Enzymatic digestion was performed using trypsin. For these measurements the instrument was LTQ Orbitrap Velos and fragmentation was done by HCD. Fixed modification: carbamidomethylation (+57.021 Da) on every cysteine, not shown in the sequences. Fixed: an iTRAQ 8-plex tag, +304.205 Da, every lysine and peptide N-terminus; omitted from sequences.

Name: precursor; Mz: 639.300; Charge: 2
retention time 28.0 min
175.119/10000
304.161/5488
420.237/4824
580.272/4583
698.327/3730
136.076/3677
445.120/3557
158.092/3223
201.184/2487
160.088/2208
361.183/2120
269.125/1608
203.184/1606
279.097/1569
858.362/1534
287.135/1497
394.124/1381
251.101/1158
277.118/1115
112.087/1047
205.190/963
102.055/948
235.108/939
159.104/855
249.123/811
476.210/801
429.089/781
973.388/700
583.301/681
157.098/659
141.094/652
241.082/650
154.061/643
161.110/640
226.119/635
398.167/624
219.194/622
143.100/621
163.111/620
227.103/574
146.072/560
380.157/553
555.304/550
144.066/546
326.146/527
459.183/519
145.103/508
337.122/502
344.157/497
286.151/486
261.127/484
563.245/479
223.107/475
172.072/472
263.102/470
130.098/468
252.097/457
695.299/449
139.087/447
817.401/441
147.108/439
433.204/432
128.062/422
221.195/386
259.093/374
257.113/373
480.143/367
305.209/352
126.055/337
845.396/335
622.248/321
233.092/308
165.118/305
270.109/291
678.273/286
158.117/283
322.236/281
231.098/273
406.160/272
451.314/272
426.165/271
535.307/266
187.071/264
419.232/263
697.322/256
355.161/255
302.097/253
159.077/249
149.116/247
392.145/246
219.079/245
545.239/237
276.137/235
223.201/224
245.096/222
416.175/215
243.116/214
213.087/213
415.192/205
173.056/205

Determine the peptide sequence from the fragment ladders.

The precursor sits at m/z 639.300 with charge 2+, so the neutral mass is 1276.585 Da.

Series: y; read from: C-terminus; start: water plus a proton (19.018):
y1 175.119: +156.101 = R
y2 304.161: +129.042 = E
y3 433.204: +129.043 = E
y4 580.272: +147.068 = F
y5 695.299: +115.027 = D
y6 858.362: +163.063 = Y
Whole peptide (MH+) minus the last y ion: 419.23 = D with the terminal +304.21

b ions: N-terminus first, starting mass one proton (1.007):
b1 420.237: +419.230 = D with the terminal +304.21
b2 583.301: +163.064 = Y
b3 698.327: +115.026 = D
b4 845.396: +147.069 = F
End of the b ladder to MH+ - H2O: 414.19 = a gap, not read here

Matched peptide: DYDFEER. Calculated mass: 1276.588 Da.

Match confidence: confident
Peak labels: 102.055 imm(E); 112.087 imm(R-NH3); 136.076 imm(Y); 158.092 y1-NH3; 175.119 y1; 231.098 internal EE-CO; 235.108 internal DF-CO; 241.082 internal EE-H2O; 249.123 internal FE-CO; 251.101 internal YD-CO; 259.093 internal EE; 263.102 internal DF; 277.118 internal FE; 279.097 internal YD; 286.151 y2-H2O; 287.135 y2-NH3; 304.161 y2; 305.209 whole tag; 392.145 internal DFE; 406.160 internal FEE; 415.192 y3-H2O; 416.175 y3-NH3; 420.237 b1; 426.165 internal YDF; 433.204 y3; 555.304 a2; 563.245 y4-NH3; 580.272 y4; 583.301 b2; 678.273 y5-NH3; 695.299 y5; 698.327 b3; 817.401 a4; 845.396 b4; 858.362 y6